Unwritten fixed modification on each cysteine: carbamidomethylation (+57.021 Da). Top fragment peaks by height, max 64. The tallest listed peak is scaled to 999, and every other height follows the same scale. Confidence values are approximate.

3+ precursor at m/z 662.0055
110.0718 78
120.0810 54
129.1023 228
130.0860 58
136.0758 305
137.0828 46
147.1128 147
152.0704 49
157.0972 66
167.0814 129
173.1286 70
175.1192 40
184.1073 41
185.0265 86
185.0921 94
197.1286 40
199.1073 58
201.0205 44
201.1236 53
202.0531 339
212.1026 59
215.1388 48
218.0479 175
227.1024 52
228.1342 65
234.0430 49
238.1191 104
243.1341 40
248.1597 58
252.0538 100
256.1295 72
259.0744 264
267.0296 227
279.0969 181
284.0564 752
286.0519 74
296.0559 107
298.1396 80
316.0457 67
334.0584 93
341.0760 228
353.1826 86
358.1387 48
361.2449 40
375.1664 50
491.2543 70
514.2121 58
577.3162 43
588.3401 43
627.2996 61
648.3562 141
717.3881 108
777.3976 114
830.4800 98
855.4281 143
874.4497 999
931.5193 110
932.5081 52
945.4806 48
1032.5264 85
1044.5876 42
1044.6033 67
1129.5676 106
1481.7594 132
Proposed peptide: NPYKPPSAPSAPEASEITK [99%]
Modifications: none
Molecular formula: C88H138N22O30
Monoisotopic mass: 1982.9949 Da
Backbone bonds with an ion: 13 of 18
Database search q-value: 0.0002
Organism: Danio rerio
Order taken from the database: N1-P2, P5-A8, S15-E16
Matched peaks: [(874.4497, "y8"), (136.0758, "imm Y"), (129.1023, "y1-H2O"), (147.1128, "y1"), (855.4281, "b8"), (648.3562, "y6"), (1481.7594, "y15"), (777.3976, "y7"), (1129.5676, "y11"), (238.1191, "PSA-H2O internal"), (353.1826, "PPSA internal"), (1032.5264, "y10"), (298.1396, "APE internal"), (256.1295, "PSA internal"), (627.2996, "PEASEI internal"), (212.1026, "b2"), (514.2121, "PEASE internal"), (248.1597, "y2"), (130.0860, "y1-NH3"), (375.1664, "b3"), (358.1387, "b3-NH3"), (945.4806, "y9"), (577.3162, "y5"), (184.1073, "a2"), (361.2449, "y3")]

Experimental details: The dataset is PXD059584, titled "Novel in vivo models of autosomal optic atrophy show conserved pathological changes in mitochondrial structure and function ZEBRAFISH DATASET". The biological material was derived from Danio rerio. Conditions of this sample: material: larval heads. Proteins were proteolysed with trypsin. Which instrument? Q Exactive. Fragment peaks have been charge-reduced to 1+ wherever their charge could be determined.